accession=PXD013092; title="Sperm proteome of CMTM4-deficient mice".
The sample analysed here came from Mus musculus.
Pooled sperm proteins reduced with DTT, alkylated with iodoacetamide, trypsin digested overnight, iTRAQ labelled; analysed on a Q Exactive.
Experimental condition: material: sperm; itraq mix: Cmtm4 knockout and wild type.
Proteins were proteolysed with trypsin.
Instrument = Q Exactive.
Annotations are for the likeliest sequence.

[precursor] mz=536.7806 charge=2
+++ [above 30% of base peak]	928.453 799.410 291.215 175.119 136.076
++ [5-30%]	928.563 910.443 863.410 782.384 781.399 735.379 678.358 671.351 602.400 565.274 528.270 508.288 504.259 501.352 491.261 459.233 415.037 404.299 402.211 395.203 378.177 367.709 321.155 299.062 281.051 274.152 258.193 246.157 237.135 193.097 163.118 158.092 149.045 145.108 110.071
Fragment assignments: 799.410 (y6); 175.119 (y1); 136.076 (imm Y); 145.108 (whole tag); 565.274 (b3); 671.351 (y5); 402.211 (b2); 274.152 (b1); 246.157 (a1); 735.379 (b5); 508.288 (y4); 158.092 (y1-NH3); 782.384 (y6-NH3); 395.203 (y3); 378.177 (y3-NH3); 678.358 (b4); 321.155 (y2-NH3); 491.261 (y4-NH3); 528.270 (precursor-NH3(2+))
Sequence: (+144.10)-EQYLGYR - 99%
Modifications: an iTRAQ 4-plex tag on the N-terminus
Chemical formula: C46[13C]3H73N12[15N]O14
Explained intensity: 51%
Cleavages seen: 6 of 6
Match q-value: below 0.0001
Measured neutral mass: 1071.547 Da
Order not shown by the fragments: none